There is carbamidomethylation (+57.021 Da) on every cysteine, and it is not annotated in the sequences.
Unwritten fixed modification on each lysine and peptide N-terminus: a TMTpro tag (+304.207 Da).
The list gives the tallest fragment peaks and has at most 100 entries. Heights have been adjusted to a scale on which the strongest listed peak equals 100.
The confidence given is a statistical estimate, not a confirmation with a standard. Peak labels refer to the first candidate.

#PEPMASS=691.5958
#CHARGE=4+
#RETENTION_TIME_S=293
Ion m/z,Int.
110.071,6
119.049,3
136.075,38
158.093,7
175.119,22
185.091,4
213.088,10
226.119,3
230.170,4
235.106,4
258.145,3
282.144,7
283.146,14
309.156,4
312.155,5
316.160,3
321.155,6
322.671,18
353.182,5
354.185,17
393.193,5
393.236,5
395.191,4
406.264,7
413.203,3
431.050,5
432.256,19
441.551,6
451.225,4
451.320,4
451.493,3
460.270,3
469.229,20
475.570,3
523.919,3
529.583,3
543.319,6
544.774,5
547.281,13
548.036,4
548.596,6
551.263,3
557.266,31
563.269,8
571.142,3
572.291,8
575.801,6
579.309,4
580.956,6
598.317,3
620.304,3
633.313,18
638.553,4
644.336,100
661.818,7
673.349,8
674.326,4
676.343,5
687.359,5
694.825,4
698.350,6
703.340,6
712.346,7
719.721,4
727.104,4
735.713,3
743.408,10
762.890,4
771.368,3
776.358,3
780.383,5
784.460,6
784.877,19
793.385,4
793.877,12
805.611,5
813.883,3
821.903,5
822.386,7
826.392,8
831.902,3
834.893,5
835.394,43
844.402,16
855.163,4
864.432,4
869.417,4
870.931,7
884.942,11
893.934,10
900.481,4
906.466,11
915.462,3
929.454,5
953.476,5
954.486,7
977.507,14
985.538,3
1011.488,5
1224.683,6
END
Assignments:
175.12,y1
432.26,y4
547.28,y5
644.34,y6
322.67,y6 2+
743.41,y7
906.47,y8
977.51,y9
406.26,b1
543.32,b2
784.46,b4
575.80,b7 2+
633.31,b8 2+
661.82,b9 2+
441.55,b9 3+
712.35,b10 2+
793.88,b11 2+
529.58,b11 3+
844.40,b12 2+
563.27,b12 3+
893.93,b13 2+
929.45,b14 2+
674.33,b15 3+
158.09,y1-NH3
316.16,y3-NH3
784.88,b11-H2O 2+
835.39,b12-H2O 2+
884.94,b13-H2O 2+
185.09,int PD-CO
213.09,int PD
235.11,int AY
258.15,int VTG
312.16,int VPD
413.20,int PDVT
110.07,Imm-H
136.08,Imm-Y
Peptide candidates:
1. THIQDNHDGTYTVAYVPDVTGR (confident)
Modifications: only the fixed ones | Mass error: -1.6 ppm | Explained intensity: 58% | Bond coverage: 16 of 21 | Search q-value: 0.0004 | Taxon: Homo sapiens | Observed mass: 2762.354 Da | Residues the ladder does not order: I3-Q4, D5-H7, V19-G21

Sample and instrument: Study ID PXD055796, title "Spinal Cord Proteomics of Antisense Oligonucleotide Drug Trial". Organism of origin: Homo sapiens. Experimental condition: run type: fraction series; material: spinal cord tissue; extract: high-pH reversed-phase peptide fraction; fraction: 60. The proteins were cleaved with trypsin. Setup: Orbitrap Astral, HCD.